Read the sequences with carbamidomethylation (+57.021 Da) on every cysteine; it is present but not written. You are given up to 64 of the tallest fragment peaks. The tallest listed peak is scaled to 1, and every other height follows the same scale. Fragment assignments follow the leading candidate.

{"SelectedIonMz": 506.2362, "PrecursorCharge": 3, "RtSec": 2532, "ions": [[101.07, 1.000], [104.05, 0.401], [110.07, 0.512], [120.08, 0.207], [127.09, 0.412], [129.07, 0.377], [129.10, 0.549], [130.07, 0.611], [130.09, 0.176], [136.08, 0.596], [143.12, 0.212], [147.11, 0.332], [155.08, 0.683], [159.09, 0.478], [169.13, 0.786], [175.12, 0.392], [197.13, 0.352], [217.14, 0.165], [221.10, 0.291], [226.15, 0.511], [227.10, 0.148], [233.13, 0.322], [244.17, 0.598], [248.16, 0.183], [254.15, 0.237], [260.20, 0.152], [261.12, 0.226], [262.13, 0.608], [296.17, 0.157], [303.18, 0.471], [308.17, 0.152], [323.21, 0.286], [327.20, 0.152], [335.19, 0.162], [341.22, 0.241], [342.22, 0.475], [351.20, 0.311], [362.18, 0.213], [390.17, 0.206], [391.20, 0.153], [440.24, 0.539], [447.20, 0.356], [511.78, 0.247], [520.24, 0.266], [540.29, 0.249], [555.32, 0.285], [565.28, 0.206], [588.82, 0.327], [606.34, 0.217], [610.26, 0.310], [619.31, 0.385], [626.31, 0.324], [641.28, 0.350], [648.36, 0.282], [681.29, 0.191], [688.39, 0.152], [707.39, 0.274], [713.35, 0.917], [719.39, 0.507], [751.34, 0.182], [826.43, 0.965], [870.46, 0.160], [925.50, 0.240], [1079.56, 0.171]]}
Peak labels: immonium M (104.05) | immonium H (110.07) | y_1-H2O (129.10) | y_1-NH3 (130.09) | a_2 (143.12) | y_1 (147.11) | immonium W (159.09) | y_2-H2O (226.15) | y_2 (244.17) | b_3 (308.17) | y_3-CH4SO (327.20) | y_3 (391.20) | y_4 (520.24) | y_5-CH4SO (555.32) | b_6 (565.28) | y_5 (619.31) | b_7 (751.34)
Sequence: GLHEAGWM[Oxidation]VEM[Oxidation]PK - 99%
Modified residues: oxidation on M8 and oxidation on M11 | Formula: C66H101N17O20S2 | Error: +1.2 ppm | Intensity explained: 25% | Backbone bonds with an ion: 8 of 12 | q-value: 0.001 | Neutral mass: 1515.687 Da

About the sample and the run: The proteins were cleaved with trypsin. Tandem mass spectra were obtained on Q Exactive HF by means of HCD fragmentation.